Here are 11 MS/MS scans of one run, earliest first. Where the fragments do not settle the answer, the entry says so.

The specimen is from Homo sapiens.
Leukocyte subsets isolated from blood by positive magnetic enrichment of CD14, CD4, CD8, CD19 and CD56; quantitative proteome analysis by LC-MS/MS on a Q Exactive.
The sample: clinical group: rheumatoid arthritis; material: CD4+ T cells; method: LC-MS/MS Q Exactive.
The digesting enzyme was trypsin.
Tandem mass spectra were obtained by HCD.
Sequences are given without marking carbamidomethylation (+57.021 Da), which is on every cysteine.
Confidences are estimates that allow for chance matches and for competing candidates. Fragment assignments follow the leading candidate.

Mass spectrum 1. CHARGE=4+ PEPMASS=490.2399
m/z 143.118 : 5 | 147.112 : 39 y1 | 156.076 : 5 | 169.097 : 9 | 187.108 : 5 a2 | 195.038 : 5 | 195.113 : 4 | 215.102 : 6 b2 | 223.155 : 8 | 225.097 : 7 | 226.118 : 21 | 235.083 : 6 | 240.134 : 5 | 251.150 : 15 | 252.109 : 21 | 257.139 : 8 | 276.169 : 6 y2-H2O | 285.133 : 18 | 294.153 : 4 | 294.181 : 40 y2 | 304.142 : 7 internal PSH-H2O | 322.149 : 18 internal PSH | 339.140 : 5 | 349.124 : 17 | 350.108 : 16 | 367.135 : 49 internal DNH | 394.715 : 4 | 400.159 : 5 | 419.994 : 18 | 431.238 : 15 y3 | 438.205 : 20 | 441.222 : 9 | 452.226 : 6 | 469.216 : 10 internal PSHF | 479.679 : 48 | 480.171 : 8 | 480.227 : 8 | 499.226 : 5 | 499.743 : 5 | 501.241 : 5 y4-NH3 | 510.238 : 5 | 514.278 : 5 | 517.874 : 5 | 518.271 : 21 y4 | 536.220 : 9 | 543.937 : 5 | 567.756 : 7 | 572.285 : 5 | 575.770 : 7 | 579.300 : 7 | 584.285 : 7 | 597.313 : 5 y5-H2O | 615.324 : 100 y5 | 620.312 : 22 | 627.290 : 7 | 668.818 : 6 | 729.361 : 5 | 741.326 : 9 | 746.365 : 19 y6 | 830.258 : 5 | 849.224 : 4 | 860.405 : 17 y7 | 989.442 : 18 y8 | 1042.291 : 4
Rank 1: VDNHLFNKENMPSHFK picked at isotope +1 - very likely, 90%
Explained intensity: 46%
Residues whose order the peaks leave open: V1-D2, N3-K8

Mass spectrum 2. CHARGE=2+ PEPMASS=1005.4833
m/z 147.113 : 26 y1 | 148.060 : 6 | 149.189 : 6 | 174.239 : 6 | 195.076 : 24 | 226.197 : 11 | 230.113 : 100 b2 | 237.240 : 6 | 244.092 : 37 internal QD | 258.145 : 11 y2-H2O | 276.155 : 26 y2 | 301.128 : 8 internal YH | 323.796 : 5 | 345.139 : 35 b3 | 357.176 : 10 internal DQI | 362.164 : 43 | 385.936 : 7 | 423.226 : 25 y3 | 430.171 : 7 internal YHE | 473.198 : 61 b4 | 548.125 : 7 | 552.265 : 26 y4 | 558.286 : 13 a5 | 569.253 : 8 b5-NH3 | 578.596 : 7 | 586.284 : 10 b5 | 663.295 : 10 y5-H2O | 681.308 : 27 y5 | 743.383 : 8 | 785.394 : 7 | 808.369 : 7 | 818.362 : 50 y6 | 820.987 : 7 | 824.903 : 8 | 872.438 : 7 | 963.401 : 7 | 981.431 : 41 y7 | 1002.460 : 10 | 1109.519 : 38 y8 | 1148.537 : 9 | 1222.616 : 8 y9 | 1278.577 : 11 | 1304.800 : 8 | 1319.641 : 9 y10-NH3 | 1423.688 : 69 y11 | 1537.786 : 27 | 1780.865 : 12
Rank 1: TQDQISNIKYHEEFEK picked at isotope +1 - very likely, 90%
Explained intensity: 72%
Residues whose order the peaks leave open: T1-Q2, S6-N7

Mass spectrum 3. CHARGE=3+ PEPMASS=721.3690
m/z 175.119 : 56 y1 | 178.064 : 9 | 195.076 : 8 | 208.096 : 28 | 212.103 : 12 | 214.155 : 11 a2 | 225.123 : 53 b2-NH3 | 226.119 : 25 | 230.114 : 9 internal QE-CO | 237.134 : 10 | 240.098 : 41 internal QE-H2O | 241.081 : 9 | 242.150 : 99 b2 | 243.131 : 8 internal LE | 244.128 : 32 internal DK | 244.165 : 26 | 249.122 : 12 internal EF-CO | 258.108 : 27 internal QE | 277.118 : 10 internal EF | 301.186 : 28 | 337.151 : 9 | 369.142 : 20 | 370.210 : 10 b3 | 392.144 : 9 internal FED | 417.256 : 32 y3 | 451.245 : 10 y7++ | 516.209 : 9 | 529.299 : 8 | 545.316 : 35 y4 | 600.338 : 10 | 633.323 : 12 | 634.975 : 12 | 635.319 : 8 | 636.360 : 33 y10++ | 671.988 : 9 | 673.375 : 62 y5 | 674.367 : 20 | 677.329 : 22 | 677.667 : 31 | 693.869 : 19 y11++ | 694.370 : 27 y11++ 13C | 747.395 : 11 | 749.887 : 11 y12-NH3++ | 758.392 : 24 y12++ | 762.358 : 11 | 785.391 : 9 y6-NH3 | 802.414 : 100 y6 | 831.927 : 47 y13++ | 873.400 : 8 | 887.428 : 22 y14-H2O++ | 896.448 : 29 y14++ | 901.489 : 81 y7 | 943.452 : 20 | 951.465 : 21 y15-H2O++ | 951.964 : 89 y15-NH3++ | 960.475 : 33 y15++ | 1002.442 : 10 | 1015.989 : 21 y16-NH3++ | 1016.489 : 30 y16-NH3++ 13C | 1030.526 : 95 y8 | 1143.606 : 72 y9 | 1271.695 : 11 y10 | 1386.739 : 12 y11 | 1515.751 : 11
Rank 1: LQQEFEDKLEVEQQNKR picked at isotope +1 - very likely, 90%
Explained intensity: 77%
Residues whose order the peaks leave open: L1-Q2, N15-K16

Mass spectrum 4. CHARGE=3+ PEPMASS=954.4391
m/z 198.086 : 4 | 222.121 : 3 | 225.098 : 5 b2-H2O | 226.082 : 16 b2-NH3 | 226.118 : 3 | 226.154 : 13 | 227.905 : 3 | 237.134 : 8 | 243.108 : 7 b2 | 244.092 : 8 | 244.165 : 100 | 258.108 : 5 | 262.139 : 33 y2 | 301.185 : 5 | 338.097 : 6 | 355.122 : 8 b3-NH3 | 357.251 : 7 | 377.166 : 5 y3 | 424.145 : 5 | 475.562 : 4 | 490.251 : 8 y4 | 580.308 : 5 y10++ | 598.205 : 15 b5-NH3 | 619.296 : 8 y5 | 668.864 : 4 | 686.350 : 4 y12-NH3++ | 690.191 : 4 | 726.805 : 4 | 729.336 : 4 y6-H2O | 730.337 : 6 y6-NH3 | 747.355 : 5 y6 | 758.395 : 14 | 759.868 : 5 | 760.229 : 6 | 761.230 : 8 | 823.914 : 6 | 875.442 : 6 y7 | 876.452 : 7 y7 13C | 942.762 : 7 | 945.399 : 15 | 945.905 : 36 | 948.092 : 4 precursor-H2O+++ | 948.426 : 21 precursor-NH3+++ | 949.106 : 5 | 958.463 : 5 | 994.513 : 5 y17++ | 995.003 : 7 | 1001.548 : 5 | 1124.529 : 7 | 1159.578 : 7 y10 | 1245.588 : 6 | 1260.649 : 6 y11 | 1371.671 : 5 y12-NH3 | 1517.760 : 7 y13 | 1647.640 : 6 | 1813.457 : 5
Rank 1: QNENEEENLDKEQTGNLKQELDDK picked at isotope +1 - likely, 65% / QNENEEENLDKEQ(deam)TGNLKQELDDK - long shot, 20%

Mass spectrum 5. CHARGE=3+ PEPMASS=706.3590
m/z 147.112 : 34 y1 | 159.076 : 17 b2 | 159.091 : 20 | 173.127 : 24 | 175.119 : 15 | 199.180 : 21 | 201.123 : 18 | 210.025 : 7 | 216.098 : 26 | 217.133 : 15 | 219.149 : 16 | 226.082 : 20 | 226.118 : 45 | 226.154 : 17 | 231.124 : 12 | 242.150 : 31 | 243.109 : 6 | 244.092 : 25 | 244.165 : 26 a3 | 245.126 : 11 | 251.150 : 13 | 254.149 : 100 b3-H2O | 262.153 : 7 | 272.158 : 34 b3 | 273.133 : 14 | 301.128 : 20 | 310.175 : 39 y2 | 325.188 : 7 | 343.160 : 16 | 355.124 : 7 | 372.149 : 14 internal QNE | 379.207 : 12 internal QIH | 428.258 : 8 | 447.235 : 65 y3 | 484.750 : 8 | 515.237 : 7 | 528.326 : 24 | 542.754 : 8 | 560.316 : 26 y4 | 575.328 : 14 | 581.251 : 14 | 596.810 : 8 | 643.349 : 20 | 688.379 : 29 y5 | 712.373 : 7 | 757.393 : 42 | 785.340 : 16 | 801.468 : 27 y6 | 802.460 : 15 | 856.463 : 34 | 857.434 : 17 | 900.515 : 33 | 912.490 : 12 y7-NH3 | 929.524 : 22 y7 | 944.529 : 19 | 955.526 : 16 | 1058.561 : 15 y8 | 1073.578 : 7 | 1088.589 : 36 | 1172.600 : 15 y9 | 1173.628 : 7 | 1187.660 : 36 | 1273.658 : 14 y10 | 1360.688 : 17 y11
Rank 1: ASLLQNESTNEQLQIHYK picked at isotope +1 - very likely, 90%
Explained intensity: 39%
Residues whose order the peaks leave open: A1-S2, L4-E7

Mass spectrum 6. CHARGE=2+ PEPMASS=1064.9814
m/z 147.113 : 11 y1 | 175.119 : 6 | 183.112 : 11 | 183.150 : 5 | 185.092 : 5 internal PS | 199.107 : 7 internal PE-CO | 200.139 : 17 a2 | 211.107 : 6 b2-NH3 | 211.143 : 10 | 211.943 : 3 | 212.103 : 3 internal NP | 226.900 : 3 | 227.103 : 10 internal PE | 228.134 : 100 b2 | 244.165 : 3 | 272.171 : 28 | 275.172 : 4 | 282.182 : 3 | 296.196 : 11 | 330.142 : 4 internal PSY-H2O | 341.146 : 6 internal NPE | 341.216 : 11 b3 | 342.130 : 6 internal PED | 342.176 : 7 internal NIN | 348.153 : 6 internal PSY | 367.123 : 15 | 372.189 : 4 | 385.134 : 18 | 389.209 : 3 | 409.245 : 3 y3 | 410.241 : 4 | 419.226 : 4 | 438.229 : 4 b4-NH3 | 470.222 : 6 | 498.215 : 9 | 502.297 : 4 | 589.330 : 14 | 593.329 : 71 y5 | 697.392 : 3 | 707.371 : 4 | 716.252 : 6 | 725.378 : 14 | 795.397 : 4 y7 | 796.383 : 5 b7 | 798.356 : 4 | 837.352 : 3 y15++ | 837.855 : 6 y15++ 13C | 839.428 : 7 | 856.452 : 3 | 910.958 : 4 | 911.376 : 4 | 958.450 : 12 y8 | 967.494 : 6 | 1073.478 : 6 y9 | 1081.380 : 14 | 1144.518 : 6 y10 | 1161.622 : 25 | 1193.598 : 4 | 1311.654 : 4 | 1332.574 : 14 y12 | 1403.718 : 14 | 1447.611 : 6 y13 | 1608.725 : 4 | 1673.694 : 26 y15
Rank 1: LNINPEDGMADYSDPSYVK picked at isotope +1 - very likely, 90%
Explained intensity: 56%
Residues whose order the peaks leave open: L1-N2, P5-E6, G8-M9, S13-D14, P15-S16, Y17-V18

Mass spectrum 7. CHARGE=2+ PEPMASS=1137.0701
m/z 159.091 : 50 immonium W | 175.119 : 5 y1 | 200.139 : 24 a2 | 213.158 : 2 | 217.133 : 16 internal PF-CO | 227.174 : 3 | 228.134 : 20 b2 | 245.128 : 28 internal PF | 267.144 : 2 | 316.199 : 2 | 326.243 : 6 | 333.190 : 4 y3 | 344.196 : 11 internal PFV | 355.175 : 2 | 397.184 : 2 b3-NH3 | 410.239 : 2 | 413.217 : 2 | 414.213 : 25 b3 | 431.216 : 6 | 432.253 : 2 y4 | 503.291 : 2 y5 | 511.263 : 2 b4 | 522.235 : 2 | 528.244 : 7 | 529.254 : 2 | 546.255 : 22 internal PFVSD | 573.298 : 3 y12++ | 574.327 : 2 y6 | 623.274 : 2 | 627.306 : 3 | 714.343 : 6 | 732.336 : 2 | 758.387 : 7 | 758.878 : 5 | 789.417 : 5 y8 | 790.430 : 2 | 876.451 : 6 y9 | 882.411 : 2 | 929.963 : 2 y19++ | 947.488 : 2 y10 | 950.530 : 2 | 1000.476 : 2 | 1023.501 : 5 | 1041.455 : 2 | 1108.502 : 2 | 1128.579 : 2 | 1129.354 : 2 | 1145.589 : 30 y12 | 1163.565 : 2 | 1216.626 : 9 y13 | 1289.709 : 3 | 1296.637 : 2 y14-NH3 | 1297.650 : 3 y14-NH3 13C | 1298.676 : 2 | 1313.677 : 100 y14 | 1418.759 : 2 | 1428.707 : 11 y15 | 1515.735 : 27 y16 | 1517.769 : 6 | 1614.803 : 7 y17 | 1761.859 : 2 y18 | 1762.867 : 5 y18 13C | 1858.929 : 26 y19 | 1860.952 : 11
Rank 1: NLWPFVSDPAPTASSQAAVSAR picked at isotope +1 - very likely, 90%
Explained intensity: 81%
Residues whose order the peaks leave open: N1-L2, P11-T12, S15-Q16, S20-A21

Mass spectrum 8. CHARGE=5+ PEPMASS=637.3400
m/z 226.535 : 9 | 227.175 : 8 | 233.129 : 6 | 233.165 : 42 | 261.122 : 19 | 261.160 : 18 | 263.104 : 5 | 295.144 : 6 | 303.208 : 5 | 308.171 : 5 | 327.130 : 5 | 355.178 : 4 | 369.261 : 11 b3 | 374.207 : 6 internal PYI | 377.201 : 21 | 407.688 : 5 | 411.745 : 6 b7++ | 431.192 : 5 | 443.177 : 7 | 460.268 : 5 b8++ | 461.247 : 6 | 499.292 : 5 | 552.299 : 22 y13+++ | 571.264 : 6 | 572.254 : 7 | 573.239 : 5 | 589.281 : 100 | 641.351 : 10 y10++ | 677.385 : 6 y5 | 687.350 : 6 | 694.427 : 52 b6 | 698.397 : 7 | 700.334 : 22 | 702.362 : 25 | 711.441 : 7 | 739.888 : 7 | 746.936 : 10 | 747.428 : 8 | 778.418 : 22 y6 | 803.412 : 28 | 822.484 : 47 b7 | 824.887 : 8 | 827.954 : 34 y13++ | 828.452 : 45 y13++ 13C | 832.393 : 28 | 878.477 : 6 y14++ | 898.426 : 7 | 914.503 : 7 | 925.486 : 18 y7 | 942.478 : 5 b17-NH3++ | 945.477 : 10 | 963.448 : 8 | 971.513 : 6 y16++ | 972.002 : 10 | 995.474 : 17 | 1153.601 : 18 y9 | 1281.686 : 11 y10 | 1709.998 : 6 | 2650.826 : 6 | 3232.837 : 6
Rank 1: VIRPLDQPSSFDATPYIKDLFTCTIKR picked at isotope +1 - very likely, 90%
Explained intensity: 38%
Residues whose order the peaks leave open: V1-R3, P4-D6, S9-F11, D12-A13, P15-I17, D19-L20, C23-R27

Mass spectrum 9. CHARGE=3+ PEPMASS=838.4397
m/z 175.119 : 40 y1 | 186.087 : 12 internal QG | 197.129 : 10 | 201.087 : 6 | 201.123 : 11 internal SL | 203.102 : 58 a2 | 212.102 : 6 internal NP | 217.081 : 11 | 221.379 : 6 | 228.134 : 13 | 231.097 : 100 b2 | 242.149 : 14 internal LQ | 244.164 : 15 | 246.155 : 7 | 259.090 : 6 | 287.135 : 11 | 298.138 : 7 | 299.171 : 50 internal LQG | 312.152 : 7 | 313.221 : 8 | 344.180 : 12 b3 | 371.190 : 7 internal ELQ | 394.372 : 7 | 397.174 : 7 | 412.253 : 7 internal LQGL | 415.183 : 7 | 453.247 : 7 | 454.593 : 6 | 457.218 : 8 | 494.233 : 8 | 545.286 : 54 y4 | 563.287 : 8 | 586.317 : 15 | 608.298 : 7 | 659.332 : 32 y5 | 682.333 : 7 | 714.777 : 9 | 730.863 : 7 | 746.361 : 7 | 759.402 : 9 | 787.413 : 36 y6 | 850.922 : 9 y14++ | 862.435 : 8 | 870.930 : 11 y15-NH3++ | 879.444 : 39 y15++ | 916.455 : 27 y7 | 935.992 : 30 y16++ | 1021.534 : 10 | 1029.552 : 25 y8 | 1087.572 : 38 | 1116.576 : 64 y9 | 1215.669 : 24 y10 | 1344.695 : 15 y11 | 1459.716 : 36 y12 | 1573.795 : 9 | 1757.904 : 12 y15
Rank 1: TELQGLIGQLDEVSLEKNPCIR picked at isotope +1 - very likely, 90%
Explained intensity: 72%
Residues whose order the peaks leave open: T1-E2, Q4-L6, Q9-L10, P19-I21

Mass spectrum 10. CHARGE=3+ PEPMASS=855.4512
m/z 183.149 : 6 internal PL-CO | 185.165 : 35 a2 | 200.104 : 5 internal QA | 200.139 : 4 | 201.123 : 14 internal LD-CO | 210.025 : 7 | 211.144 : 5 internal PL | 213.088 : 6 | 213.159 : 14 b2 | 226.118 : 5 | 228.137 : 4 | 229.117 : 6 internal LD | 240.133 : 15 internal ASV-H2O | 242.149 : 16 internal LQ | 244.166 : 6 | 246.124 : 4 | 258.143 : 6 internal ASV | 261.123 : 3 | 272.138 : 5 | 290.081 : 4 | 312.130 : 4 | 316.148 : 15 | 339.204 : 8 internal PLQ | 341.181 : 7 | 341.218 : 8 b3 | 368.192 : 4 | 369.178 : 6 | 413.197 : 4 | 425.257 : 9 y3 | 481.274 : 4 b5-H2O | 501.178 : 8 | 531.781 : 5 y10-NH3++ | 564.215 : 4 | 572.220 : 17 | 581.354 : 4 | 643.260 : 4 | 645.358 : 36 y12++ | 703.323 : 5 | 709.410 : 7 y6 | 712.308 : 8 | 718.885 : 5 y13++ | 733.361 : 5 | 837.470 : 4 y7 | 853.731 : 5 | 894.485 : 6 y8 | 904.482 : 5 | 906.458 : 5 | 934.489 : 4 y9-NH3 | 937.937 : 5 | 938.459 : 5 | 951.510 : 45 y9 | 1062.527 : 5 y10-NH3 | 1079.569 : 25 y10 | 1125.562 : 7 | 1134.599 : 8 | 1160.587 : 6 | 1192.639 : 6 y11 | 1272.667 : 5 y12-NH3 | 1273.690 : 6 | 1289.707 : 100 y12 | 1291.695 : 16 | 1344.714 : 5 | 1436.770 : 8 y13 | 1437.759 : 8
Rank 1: VLQASVLDDWFPLQGGQGQVHLR picked at isotope +1 - very likely, 90%
Explained intensity: 65%
Residues whose order the peaks leave open: V1-L2, A4-W10, G18-V20, H21-R23

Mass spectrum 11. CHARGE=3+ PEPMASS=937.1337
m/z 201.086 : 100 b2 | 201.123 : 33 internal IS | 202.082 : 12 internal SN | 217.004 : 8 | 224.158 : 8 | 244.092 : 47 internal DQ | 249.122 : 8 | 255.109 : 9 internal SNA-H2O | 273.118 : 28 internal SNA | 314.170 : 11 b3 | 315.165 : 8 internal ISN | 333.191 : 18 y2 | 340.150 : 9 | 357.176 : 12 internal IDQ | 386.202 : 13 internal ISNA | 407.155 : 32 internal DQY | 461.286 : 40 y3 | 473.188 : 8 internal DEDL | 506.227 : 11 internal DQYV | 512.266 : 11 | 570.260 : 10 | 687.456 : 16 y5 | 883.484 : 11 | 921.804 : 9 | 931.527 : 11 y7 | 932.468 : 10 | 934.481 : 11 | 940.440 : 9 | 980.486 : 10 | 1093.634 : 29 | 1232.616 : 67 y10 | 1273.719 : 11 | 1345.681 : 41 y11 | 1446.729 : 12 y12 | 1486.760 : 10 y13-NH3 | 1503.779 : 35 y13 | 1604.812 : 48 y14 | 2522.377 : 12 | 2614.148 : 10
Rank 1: AEISNAIDQYVTGTIGEDEDLIKWK picked at isotope +1 - very likely, 85%
Explained intensity: 78%
Residues whose order the peaks leave open: A1-E2, S4-V11, G16-D18, E19-D20, W24-K25